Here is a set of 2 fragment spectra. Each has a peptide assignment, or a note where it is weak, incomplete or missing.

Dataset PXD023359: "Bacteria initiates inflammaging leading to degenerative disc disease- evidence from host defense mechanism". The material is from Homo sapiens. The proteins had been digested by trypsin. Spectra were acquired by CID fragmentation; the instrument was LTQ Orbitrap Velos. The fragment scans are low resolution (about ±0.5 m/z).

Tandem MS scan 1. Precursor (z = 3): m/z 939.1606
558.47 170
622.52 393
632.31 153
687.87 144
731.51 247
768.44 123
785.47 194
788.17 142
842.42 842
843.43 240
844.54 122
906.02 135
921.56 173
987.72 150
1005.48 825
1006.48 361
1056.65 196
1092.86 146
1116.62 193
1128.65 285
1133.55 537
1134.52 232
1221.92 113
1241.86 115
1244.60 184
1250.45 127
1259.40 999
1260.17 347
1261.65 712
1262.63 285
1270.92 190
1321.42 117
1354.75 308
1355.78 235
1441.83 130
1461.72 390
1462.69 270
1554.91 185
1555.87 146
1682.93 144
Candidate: GLKPGVVYEGQLISIQQYGH(ox)QEVTR
Probability correct: 85%
Other contenders: something unlisted, 15%
Molecular formula: C125H199N35O39; Theoretical neutral mass: 2814.4664 Da; Protein match: Fibronectin (FN1, P02751); Protein positions: 670-694; Order taken from the database: G1-K3, P4-Q11, Q21-V23
Annotated peaks: 1259.40 y22(2+); 842.42 y7; 1005.48 y8; 1261.65 y10; 1133.55 y9; 1461.72 y12; 1006.48 y8 M+1; 1354.75 b13; 1128.65 b11; 1262.63 y10 M+1; 1462.69 y12 M+1; 731.51 y12(2+); 843.43 y7 M+1; 1355.78 b13 M+1; 1134.52 y9 M+1; 785.47 y6; 1116.62 y9-NH3; 1270.92 b23(2+); 1554.91 b15; 1244.60 y10-NH3; 632.31 y5; 987.72 b18(2+); 1092.86 b20(2+); 1555.87 b15 M+1; 687.87 y11(2+); 1682.93 b16; 788.17 y13(2+); 906.02 b17(2+); 1441.83 b14; 768.44 y6-NH3; 1321.42 b24(2+)

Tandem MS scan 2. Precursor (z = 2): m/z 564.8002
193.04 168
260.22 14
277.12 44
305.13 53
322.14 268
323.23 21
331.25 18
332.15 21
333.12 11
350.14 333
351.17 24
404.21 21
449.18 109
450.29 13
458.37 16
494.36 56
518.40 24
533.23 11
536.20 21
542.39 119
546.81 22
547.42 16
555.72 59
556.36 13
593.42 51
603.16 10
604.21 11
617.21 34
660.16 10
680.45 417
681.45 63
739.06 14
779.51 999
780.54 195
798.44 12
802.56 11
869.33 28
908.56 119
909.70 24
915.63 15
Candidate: (cam)-YEVSVYALK
Probability correct: 75%
Other contenders: something unlisted, 25%
Annotated peaks: 779.51 y7; 680.45 y6; 350.14 b2; 322.14 a2; 780.54 y7 M+1; 193.04 a1; 908.56 y8; 449.18 b3; 681.45 y6 M+1; 494.36 y4; 593.42 y5; 617.21 b5-H2O; 869.33 b7; 351.17 b2 M+1; 518.40 b4-H2O; 909.70 y8 M+1; 332.15 b2-H2O; 536.20 b4; 331.25 y3; 260.22 y2; 450.29 b3 M+1; 798.44 b6